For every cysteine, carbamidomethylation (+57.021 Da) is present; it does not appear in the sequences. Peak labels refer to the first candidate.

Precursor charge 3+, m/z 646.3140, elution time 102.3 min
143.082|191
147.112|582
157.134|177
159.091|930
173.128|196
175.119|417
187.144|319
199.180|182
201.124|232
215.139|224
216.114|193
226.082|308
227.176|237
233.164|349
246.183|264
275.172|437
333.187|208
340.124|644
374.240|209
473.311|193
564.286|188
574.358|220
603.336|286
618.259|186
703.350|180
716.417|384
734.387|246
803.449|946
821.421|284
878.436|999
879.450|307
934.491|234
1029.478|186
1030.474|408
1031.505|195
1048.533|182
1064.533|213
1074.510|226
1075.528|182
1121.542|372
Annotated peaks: y1+ at 147.112, y3+ at 275.172, y4+ at 374.240, y5+ at 473.311, y6+ at 574.358, y7+ at 734.387, y8+ at 821.421, y9+ at 878.436, y10+ at 1064.533, y11+ at 1121.542, b2+ at 143.082, b6+ at 618.259, y2-NH3+ at 201.124, immonium W at 159.091
ID: AAVDCTVVGWGSCTVVGAK, secure
Elemental formula: C82H133N23O27S2
Intensity explained: 41%
Neutral mass: 1935.920 Da
Residues the ladder does not order: V3-T6, G17-A18

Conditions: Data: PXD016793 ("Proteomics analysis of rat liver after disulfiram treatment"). The sample is from Rattus norvegicus. The sample: strain: Sprague-Dawley; material: liver; treatment: none (standard diet alone); dose: 0 mg/kg body weight; medium: standard diet; time: 12 weeks. Protein digestion was performed with trypsin. Instrument used: Q Exactive. Fragmentation used: HCD.